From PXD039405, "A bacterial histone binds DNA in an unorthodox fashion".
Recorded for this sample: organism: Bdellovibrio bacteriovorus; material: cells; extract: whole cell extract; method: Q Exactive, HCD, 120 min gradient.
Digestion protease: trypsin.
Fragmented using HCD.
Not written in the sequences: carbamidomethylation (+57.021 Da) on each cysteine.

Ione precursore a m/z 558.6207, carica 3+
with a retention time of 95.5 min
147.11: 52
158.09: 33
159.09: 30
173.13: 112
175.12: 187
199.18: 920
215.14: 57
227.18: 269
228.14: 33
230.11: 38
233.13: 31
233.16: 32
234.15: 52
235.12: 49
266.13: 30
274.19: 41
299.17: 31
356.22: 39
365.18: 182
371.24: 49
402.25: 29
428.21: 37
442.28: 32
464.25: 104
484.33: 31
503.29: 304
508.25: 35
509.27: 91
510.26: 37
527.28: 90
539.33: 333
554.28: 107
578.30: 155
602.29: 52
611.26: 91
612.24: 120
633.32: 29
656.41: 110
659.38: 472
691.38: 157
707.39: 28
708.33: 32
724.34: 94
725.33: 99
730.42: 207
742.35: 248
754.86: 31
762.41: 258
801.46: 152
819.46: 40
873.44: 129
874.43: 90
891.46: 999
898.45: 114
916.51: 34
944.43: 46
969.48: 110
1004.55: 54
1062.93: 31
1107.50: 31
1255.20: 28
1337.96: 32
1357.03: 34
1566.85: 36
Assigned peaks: 659.38: y6, 503.29: y4, 742.35: b6, 730.42: y7, 175.12: y1, 801.46: y8, 612.24: b5-NH3, 725.33: b6-NH3, 724.34: b6-H2O, 611.26: b5-H2O, 944.43: b8, 274.19: y2, 228.14: internal-AGV, 158.09: y1-NH3, 299.17: internal-AAGV, 266.13: b2, 402.25: y3
Call: QHTFDLMAAGVTQVR
Conf.: almost certain, 99%
Close rivals: none found
Modifications: none
Molecular formula: C72H116N22O22S
Calculated monoisotopic mass: 1672.8355 Da
Share of listed intensity explained: 29%
Protein's organism: Bdellovibrio bacteriovorus
Neutral mass: 1672.840 Da
Another precursor seems to contribute: LIEAINVMSK, 2+, precursor 559.32. Ions: 147.11: y1, 227.18: b2, 234.15: y2, 356.22: b3, 365.18: y3, 464.25: y4, 578.30: y5, 691.38: y6, 891.46: y8